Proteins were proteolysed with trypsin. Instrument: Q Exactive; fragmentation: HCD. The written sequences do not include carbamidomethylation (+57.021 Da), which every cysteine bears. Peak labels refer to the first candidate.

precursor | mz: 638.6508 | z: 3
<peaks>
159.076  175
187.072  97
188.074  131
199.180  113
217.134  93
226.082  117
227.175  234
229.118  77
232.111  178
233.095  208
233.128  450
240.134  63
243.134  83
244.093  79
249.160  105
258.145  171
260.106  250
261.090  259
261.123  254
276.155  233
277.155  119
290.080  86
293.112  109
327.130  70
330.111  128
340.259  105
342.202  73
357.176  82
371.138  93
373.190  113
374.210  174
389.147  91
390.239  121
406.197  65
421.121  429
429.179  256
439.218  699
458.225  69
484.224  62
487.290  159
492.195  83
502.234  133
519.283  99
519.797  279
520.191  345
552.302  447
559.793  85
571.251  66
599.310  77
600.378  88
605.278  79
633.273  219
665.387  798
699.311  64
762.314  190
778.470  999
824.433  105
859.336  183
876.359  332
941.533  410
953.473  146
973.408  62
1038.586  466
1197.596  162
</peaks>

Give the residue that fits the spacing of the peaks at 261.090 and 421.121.
Gap 160.031: cysteine (C) with carbamidomethylation, residue mass 160.031.

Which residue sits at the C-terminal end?
Lysine (K).

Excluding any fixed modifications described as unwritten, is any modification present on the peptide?
No, none.

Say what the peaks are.
y2 +EK 276.155, y3 +Y 439.218, y4 +I 552.302, y5 +L 665.387, y6 +I 778.470, y7 +Y 941.533, y8 +P 1038.586, y8(2+) 519.797, b2 +ME 261.090, b3 +C 421.121, b4 +V 520.191, b5 +L 633.273, b6 +E 762.314, b7 +N 876.359, b8 +P 973.408, y2-18 258.145, b7-17 859.336, a2 233.095, a4 492.195, a5 605.278, internal IL-28 199.180, internal EN-18 226.082, internal IL 227.175, internal CV-28 232.111, internal PY-28 233.128, internal LE 243.134, internal EN 244.093, internal YI-28 249.160, internal CV 260.106, internal PY 261.123, internal YI 277.155, internal EC 290.080, internal YE 293.112, internal ILI 340.259, internal VLE 342.202, internal LEN 357.176, internal ECV-18 371.138, internal CVL 373.190, internal PYI 374.210, internal ECV 389.147, internal YIL 390.239, internal IYE 406.197, internal PYIL 487.290, internal ECVL 502.234, internal LIYE 519.283, internal PYILI 600.378

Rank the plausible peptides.
MECVLENPYILIYEK, 0.99

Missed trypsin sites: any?
Missed sites: 0.

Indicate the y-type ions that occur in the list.
y2, y3, y4, y5, y6, y7 and y8.

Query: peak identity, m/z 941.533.
m/z 941.533 is labelled y7, which refers to the last 7 residues (YILIYEK), charge 1+.

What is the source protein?
Chaperonin GroEL (groEL, O67943), residues 211 to 225.